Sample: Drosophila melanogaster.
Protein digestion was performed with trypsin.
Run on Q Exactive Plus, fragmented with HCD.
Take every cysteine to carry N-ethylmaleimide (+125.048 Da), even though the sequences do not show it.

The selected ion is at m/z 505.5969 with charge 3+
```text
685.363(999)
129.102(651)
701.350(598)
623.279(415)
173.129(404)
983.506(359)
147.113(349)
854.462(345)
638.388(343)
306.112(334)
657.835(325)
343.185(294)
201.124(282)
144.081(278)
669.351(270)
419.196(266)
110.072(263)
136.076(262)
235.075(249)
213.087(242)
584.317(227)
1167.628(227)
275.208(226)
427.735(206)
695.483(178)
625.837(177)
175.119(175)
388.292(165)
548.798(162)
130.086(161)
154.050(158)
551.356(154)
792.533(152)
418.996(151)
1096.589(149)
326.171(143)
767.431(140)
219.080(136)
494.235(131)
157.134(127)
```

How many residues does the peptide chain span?
It has 13 residues.

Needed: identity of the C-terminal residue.
Residue: lysine (K).

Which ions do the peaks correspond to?
129.102 = y1-H2O | 130.086 = y1-NH3 | 136.076 = imm(Y) | 147.113 = y1 | 173.129 = a2 | 201.124 = b2 | 219.080 = internal M(ox)A | 235.075 = internal SM(ox) | 275.208 = y2 | 306.112 = internal SM(ox)A | 388.292 = y3 | 419.196 = b4 | 427.735 = y7++ | 548.798 = y9++ | 551.356 = y4 | 584.317 = y10++ | 625.837 = y11-CH4SO++ | 638.388 = y5 | 657.835 = y11++ | 669.351 = y12-CH4SO++ | 701.350 = y12++ | 767.431 = y6 | 854.462 = y7 | 983.506 = y8 | 1096.589 = y9 | 1167.628 = y10

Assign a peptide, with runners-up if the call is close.
LSM(ox)ALESESYIKK (near certain)
Probable second peptide in the scan: HLDQEPPPLPIKK (3+), giving 494.235 = b4 | 623.279 = b5 | 695.483 = y6 | 792.533 = y7